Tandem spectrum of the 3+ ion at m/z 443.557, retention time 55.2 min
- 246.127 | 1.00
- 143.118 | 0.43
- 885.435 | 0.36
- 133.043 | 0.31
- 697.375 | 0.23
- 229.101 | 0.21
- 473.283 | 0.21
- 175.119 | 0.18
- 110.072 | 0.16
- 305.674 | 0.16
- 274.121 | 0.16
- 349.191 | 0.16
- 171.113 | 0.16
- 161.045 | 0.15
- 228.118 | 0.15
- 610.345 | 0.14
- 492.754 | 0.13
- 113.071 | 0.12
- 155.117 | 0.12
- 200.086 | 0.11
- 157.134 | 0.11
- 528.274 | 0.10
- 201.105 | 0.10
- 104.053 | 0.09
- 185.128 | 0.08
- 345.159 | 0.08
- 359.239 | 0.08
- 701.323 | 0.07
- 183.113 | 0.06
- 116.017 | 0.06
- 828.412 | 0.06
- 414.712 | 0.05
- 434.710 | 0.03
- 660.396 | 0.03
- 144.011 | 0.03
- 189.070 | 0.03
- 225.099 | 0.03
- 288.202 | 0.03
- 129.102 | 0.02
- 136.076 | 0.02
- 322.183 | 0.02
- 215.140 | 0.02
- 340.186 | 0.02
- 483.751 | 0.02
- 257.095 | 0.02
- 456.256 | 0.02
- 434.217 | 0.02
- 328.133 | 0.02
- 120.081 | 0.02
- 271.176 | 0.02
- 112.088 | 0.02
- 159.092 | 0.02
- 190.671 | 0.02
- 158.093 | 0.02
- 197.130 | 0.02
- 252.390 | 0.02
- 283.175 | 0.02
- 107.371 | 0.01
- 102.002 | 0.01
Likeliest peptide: C[+57.0215]LAVGMSHNAIR
P(correct): 0.99
Bonds covered: 10 of 11
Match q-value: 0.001
Protein: Peroxisome proliferator-activated receptor gamma (PPARG, P37231)
Location: 198-209
Observed mass: 1327.649 Da
Residues the ladder does not order: C1-L2
Peaks accounted for:
175.119 y1
288.202 y2
359.239 y3
473.283 y4
610.345 y5
305.674 y5++
697.375 y6
349.191 y6++
828.412 y7
414.712 y7++
885.435 y8
492.754 y9++
528.274 y10++
274.121 b2
345.159 b3
158.093 y1-NH3
271.176 y2-NH3
456.256 y4-NH3
340.186 y6-H2O++
434.217 y8-H2O++
434.710 y8-NH3++
483.751 y9-H2O++
133.043 a1
246.127 a2
143.118 internal AV-CO
157.134 internal LA-CO
171.113 internal AV
185.128 internal LA
189.070 internal GM
225.099 internal SH
104.053 immonium M
110.072 immonium H
112.088 immonium R-NH3

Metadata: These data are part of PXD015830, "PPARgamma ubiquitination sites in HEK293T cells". Sample: Homo sapiens. Sample conditions: strain: HEK293T. Proteolysis: trypsin. Mass spectrometer: Q Exactive.